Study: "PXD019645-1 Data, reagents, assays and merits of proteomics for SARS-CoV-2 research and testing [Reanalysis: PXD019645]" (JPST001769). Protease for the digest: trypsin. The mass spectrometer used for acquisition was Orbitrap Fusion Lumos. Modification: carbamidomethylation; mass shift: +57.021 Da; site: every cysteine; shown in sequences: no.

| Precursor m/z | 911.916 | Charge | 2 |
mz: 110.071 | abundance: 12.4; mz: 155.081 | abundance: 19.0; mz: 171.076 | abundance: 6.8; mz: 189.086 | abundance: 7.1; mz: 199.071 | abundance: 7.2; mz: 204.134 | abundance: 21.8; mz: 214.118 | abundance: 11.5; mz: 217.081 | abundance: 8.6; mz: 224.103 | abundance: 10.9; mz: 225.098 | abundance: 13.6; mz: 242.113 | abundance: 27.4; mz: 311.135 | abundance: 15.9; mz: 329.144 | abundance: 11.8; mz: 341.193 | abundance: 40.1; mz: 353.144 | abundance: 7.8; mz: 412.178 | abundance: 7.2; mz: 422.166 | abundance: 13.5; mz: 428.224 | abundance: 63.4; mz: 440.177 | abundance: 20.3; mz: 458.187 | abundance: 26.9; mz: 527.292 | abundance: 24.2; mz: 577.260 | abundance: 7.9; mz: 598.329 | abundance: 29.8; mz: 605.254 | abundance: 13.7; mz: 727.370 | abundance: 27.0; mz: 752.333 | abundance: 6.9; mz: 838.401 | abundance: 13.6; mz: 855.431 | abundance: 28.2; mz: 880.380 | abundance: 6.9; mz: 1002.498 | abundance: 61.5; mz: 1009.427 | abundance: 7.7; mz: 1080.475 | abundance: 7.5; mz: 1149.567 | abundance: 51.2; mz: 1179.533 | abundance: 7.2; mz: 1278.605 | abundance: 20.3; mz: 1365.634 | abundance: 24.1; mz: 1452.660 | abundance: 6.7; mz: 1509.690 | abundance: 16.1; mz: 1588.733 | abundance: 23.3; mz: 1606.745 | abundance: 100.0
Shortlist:
#1 ESPGSSEFFQEAVSHGK | confident
PTMs: none
Calculated monoisotopic mass: 1821.8170 Da
Share of listed intensity explained: 90%
Backbone bonds with an ion: 14 of 16
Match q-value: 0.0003
Precursor neutral mass: 1821.817 Da
Marked peaks: 1606.745 [y15] | 428.224 [y4] | 1002.498 [y9] | 1149.567 [y10] | 341.193 [y3] | 598.329 [y6] | 855.431 [y8] | 242.113 [int(SPG)] | 727.370 [y7] | 458.187 [b5] | 527.292 [y5] | 1365.634 [y12] | 1588.733 [y15-H2O] | 204.134 [y2] | 440.177 [b5-H2O] | 1278.605 [y11] | 155.081 [int(PG)] | 1509.690 [y14] | 311.135 [int(QEA-H2O)] | 605.254 [int(PGSSEF)] | 838.401 [y8-NH3] | 225.098 [int(SH)] | 110.071 [imm(H)] | 329.144 [int(QEA)] | 224.103 [int(SPG-H2O)] | 217.081 [b2] | 353.144 [b4-H2O] | 199.071 [b2-H2O] | 189.086 [a2] | 1452.660 [y13]